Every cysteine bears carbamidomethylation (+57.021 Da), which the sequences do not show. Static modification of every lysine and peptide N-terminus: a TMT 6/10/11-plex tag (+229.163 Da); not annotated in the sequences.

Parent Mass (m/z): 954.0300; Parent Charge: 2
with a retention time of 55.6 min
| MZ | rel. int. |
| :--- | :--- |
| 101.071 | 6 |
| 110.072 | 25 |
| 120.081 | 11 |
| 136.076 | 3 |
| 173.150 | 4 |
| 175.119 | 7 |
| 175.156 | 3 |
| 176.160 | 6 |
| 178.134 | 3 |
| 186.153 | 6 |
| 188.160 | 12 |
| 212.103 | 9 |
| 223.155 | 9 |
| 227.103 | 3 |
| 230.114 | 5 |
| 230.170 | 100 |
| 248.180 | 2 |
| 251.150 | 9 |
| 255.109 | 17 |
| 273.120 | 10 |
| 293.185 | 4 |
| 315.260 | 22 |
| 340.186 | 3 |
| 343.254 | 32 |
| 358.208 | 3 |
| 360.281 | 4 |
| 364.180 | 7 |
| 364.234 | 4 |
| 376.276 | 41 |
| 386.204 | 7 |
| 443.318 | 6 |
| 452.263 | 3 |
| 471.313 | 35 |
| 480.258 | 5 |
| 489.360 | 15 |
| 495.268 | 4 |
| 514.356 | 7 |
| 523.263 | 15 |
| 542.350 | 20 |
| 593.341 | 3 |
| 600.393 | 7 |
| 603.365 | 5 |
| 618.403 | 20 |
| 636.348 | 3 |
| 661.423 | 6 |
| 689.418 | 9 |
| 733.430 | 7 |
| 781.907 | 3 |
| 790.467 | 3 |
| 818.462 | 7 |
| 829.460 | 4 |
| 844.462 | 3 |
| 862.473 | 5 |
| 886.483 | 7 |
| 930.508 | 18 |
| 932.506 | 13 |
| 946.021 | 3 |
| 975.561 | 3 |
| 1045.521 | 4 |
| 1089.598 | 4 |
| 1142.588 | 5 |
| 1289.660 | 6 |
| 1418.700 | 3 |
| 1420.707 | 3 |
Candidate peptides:
- LQAFENIEDEIK [0.99]
Chemical formula: C80[13C]8H141N17[15N]2O27 | Calculated monoisotopic mass: 1906.0453 Da | Mass error: +0.1 ppm | Matched intensity: 61% | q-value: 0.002 | Protein: Calsequestrin-1 (Casq1, O09165) | Position in protein: 170-181 | Observed mass: 1906.045 Da | Termini: one end was not made by the enzyme
Assigned peaks:
101.071,Imm-Q
120.081,Imm-F
230.170,tag ion
315.260,a1
343.254,b1
376.276,y1
443.318,a2
471.313,b2
489.360,y2
514.356,a3
542.350,b3
600.393,y3-H2O
618.403,y3
661.423,a4
689.418,b4
733.430,y4
790.467,a5
818.462,b5
844.462,y5-H2O
862.473,y5
932.506,b6
975.561,y6
1089.598,y7
1289.660,b9
1418.700,b10

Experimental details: The sample material stems from Mus musculus. Protein digestion was performed with trypsin. Data were collected with HCD fragmentation on Q Exactive.